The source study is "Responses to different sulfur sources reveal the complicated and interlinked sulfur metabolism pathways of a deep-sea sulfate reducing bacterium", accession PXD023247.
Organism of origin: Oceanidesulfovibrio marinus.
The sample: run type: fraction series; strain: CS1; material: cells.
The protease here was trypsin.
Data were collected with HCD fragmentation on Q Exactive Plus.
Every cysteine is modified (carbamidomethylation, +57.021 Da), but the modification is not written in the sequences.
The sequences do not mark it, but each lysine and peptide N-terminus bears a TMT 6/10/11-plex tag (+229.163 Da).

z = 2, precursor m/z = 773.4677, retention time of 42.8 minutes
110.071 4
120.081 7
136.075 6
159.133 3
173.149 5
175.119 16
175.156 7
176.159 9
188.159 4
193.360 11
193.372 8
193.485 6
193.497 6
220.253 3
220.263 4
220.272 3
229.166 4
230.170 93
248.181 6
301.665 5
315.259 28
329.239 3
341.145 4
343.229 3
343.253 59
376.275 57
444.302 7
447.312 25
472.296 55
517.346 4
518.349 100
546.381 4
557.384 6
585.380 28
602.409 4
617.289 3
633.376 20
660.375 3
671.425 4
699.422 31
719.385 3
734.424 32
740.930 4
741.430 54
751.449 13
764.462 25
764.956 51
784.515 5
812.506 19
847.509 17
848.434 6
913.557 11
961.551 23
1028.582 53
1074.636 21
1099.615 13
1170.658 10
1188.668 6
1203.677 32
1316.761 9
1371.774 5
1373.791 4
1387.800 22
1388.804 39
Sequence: IELNLTDAAK (99%)
Modifications: only the fixed ones | Calculated monoisotopic mass: 1544.9180 Da | Mass error: +1.9 ppm | Share of listed intensity explained: 73% | Bond coverage: 9 of 9 | Observed mass: 1544.921 Da | Residues whose order the peaks leave open: none
Fragment annotation: 376.275 (y_1) | 447.312 (y_2) | 518.349 (y_3) | 633.376 (y_4) | 734.424 (y_5) | 847.509 (y_6) | 961.551 (y_7) | 1074.636 (y_8) | 1203.677 (y_9) | 343.253 (b_1) | 472.296 (b_2) | 585.380 (b_3) | 699.422 (b_4) | 812.506 (b_5) | 913.557 (b_6) | 1028.582 (b_7) | 1099.615 (b_8) | 1170.658 (b_9) | 315.259 (a_1) | 444.302 (a_2) | 557.384 (a_3) | 671.425 (a_4) | 784.515 (a_5) | 764.462 (precursor-18^2+) | 764.956 (precursor-17^2+) | 230.170 (intact tag)